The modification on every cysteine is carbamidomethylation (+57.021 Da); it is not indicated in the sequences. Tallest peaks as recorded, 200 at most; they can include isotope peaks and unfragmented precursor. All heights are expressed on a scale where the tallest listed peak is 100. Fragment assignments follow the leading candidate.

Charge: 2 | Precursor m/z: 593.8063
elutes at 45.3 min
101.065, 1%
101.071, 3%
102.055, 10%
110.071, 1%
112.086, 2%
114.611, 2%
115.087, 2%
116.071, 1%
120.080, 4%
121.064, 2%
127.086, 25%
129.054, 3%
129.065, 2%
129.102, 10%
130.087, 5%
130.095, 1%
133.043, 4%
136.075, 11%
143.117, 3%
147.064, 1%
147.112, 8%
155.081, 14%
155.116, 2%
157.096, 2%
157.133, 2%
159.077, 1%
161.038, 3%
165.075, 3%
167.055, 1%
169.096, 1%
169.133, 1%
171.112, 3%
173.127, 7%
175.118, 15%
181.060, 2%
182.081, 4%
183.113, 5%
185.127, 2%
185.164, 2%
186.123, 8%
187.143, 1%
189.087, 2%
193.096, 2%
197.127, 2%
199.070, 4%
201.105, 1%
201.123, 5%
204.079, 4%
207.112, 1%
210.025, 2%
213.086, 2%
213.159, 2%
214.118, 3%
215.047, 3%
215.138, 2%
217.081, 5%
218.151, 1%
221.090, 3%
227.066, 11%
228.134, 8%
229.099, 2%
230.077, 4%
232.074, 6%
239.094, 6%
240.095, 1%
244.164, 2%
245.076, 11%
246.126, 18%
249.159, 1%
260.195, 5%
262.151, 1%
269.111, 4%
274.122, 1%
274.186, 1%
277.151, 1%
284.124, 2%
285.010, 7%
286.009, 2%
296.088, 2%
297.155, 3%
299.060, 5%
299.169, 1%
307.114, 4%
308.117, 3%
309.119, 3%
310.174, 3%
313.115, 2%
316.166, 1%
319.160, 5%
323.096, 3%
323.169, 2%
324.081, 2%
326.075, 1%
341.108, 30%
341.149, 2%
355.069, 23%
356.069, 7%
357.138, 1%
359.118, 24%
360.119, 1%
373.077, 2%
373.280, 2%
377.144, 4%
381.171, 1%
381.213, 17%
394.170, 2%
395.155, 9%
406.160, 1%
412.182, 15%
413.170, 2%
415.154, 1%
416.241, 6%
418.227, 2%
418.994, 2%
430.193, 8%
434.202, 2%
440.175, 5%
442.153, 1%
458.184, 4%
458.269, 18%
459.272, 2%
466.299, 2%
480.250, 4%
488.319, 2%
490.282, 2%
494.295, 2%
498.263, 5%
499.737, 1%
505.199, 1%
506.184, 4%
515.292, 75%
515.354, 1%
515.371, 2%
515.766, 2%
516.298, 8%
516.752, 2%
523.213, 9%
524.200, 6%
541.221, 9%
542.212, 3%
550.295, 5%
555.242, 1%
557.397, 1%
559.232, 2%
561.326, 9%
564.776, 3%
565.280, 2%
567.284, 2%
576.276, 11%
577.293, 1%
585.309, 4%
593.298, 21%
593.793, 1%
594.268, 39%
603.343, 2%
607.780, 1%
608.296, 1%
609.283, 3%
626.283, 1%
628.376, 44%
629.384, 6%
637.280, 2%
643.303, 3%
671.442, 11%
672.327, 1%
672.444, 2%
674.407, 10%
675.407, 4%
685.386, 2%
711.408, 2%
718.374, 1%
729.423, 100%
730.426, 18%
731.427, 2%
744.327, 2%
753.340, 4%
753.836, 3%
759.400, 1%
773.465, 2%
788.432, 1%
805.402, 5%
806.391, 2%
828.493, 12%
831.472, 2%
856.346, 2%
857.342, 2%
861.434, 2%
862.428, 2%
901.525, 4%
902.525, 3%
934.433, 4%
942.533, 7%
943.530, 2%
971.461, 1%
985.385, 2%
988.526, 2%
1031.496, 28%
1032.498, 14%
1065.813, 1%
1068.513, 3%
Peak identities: 175.118 -> y1 +R; 274.186 -> y2 +V; 458.269 -> y4 +PS; 515.292 -> y5 +G; 628.376 -> y6 +L; 729.423 -> y7 +T; 828.493 -> y8 +V; 942.533 -> y9 +N; 245.076 -> b2 +ED; 359.118 -> b3 +N; 458.184 -> b4 +V; 559.232 -> b5 +T; 498.263 -> y5-NH3; 711.408 -> y7-H2O; 227.066 -> b2-H2O; 341.108 -> b3-H2O; 440.175 -> b4-H2O; 541.221 -> b5-H2O; 542.212 -> b5-NH3; 102.055 -> a1; 217.081 -> a2; 430.193 -> a4; 127.086 -> internal GP-CO; 143.117 -> internal LG-CO; 155.081 -> internal GP; 171.112 -> internal LG; 173.127 -> internal VT-CO; 183.113 -> internal VT-H2O; 186.123 -> internal NV-CO; 187.143 -> internal TL-CO; 197.127 -> internal TL-H2O; 201.123 -> internal VT; 214.118 -> internal NV; 215.138 -> internal TL; 230.077 -> internal DN; 112.086 -> imm. R-NH3; 360.119 -> b3 M+1; 459.272 -> y4 M+1; 629.384 -> y6 M+1; 730.426 -> y7 M+1; 731.427 -> y7 M+2; 943.530 -> y9 M+1
Putative peptide: EDNVTLGPSVR [very high, 99%]
Modified residues: none | Chemical formula: C49H83N15O19 | Calculated mass: 1185.5990 Da | Mass error: -0.8 ppm | Matched intensity: 46% | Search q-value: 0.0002 | Protein: 40S ribosomal protein S14 (AXG93_2167s1260, A0A176W5Q9) | Precursor neutral mass: 1185.598 Da | Order not shown by the fragments: E1-D2, P8-S9

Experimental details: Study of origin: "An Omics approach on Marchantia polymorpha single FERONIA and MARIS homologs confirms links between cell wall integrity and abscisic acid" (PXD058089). The sample originates from Marchantia polymorpha. Sample details: run type: fraction series; material: thallus with rhizoids; pooled conditions: Tak-1, Tak-2, Mpfer-1, Mpmri-1; extract: strong cation exchange fractionation; fraction: SCX fraction 5. The sample was digested using trypsin. MS2 spectra: HCD, acquired on Q Exactive Plus.